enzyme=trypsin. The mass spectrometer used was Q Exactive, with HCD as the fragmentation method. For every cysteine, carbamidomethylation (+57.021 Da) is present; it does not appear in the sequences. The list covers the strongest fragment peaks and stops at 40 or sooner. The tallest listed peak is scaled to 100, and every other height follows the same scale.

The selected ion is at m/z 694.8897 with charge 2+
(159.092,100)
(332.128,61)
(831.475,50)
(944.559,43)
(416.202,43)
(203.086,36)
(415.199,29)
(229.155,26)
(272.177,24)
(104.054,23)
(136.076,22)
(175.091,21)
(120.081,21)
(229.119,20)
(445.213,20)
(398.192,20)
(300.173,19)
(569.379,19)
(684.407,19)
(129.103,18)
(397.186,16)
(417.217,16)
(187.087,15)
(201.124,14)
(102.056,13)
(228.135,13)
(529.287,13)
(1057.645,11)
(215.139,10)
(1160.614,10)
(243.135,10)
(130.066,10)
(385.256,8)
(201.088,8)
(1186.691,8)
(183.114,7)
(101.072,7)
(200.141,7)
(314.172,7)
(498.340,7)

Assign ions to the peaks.
229.16: y2 | 385.26: y3 | 498.34: y4 | 569.38: y5 | 684.41: y6 | 831.48: y7 | 944.56: y8 | 1057.65: y9 | 1186.69: y10 | 203.09: b2 | 332.13: b3 | 445.21: b4 | 1160.61: b10 | 175.09: a2 | 417.22: a4 | 201.09: AE internal | 215.14: EI-CO internal | 243.14: EI internal | 314.17: AEI internal | 102.06: Imm-E | 104.05: Imm-M | 120.08: Imm-F

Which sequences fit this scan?
MAEIIFDALRPL
Reliability: 0.99
Also possible: nothing close

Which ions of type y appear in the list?
y2, y3, y4, y5, y6, y7, y8, y9 and y10.

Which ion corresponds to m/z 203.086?
The signal at m/z 203.086 corresponds to b2, namely the first 2 residues (MA), charge 1+.

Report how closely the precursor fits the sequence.
Taking 694.8840 as the calculated m/z, the error equals +8.3 ppm.

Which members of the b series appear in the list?
b2, b3, b4 and b10.